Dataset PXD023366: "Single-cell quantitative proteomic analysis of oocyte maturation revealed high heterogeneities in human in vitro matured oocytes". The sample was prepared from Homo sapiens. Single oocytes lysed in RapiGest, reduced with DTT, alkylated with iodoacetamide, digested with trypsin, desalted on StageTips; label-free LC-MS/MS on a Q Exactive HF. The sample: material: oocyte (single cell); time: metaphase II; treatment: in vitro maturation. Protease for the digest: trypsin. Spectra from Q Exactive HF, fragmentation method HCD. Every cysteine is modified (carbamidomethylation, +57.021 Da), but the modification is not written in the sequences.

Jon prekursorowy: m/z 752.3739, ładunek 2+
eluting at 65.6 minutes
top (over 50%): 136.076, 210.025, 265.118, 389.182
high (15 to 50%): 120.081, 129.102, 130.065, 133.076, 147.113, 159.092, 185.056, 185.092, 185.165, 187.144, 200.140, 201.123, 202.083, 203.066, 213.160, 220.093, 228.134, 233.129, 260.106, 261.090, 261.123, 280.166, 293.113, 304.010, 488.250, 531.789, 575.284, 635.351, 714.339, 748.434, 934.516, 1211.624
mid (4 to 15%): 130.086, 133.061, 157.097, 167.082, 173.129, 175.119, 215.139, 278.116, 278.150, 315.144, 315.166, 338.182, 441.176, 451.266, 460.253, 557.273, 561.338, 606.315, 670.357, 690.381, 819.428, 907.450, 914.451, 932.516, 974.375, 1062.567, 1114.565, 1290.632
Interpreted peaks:
- y2 +QM, 278.116
- y5 +HLW, 714.339
- y7 +TV, 914.451
- y9 +SI, 1114.565
- y10 +P, 1211.624
- y10(2+), 606.315
- b2 +YE, 293.113
- y2-H2O, 260.106
- y2-NH3, 261.090
- a2, 265.118
- internal TVH, 338.182
- internal ITVH, 451.266
- internal PSITVH, 635.351
- imm(Y), 136.076
- imm(W), 159.092
Proposed sequence: YEPSITVHLWQM, probability 75%; alternatively another sequence or form, probability 25%
Observed mass: 1502.733 Da